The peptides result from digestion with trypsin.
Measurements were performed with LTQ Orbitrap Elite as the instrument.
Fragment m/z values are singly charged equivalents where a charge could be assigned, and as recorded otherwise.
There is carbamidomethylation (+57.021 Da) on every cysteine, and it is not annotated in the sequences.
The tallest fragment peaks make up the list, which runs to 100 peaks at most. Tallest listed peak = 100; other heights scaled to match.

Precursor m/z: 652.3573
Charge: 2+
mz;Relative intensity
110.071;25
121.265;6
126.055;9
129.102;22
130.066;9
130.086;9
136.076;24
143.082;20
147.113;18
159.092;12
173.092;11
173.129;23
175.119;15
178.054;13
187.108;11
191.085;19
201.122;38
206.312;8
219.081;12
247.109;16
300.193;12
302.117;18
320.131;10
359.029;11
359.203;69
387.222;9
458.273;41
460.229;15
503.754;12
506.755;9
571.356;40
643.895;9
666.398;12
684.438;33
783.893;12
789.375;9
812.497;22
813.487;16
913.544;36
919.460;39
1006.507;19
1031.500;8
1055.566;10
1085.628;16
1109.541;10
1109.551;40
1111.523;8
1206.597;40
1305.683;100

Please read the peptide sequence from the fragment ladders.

The precursor ion (m/z 652.3573, charge 2+) has a neutral mass of 1302.700 Da.

y series, C-terminal end first, starting from the mass of water plus a proton (19.018):
y1 175.119: +156.101 = R
y3 359.203: +184.084 = possibly P + S
y4 458.273: +99.070 = V
y5 571.356: +113.083 = L/I
y6 684.438: +113.082 = L/I
y7 812.497: +128.059 = Q
y8 913.544: +101.047 = T
y10 1085.628: +172.084 = possibly A + T
Difference between MH+ and the last y ion: 218.08 = possibly A + M(+15.99), or M + S

The b ladder begins at 1.007 (a proton) and is read from the N-terminus:
b2 219.081: +218.074 = possibly A + M(+15.99), or M + S
b3 320.131: +101.050 = T

Given the precursor mass, the b ion at 320.131 and the y ion at 913.544 break bonds that are 71.04 apart: A

Result: [218.074]TATQLLV[184.084]R, incomplete where a mass is shown. L is written for L/I.

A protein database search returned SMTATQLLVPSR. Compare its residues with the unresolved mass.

218.074 = SM (calculated 218.073)
184.084 = PS (calculated 184.085)
Its calculated mass is 1302.697 Da, and the precursor gives 1302.700.

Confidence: very strong, 99%
Ion assignments: y1 (175.12), a2 (191.09), b2 (219.08), b3-H2O (302.12), b3 (320.13), y3 (359.20), y4 (458.27), y5 (571.36), y6 (684.44), y7 (812.50), y8 (913.54), y10 (1085.63)